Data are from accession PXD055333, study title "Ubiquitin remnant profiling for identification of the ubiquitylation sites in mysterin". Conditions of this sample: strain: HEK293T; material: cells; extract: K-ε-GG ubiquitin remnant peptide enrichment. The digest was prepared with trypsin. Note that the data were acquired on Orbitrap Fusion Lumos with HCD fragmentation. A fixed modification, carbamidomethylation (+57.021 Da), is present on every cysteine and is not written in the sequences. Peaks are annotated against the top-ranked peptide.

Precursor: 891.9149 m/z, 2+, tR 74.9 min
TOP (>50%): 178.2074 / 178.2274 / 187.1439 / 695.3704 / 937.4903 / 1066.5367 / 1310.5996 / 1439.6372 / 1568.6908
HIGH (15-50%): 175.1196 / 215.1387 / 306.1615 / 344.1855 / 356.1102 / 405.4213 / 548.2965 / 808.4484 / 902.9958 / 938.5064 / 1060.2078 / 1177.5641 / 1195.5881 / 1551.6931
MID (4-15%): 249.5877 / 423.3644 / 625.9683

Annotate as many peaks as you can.
y1 +R	175.1196
y2 +M	306.1615
y3 +K[GG]	548.2965
y4 +F	695.3704
y5 +L	808.4484
y6 +E	937.4903
y7 +E	1066.5367
y8 +E	1195.5881
y9 +D	1310.5996
y10 +E	1439.6372
y11 +E	1568.6908
b2 +TL	215.1387
b3 +E	344.1855
y8-H2O	1177.5641
y11-NH3	1551.6931
a2	187.1439

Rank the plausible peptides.
#1 TLEEDEEELFK[GG]MR	almost certain

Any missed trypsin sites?
There are none.

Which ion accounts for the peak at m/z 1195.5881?
Ion y8 is the peak at m/z 1195.5881: the last 8 residues (EEELFKMR), charge 1+.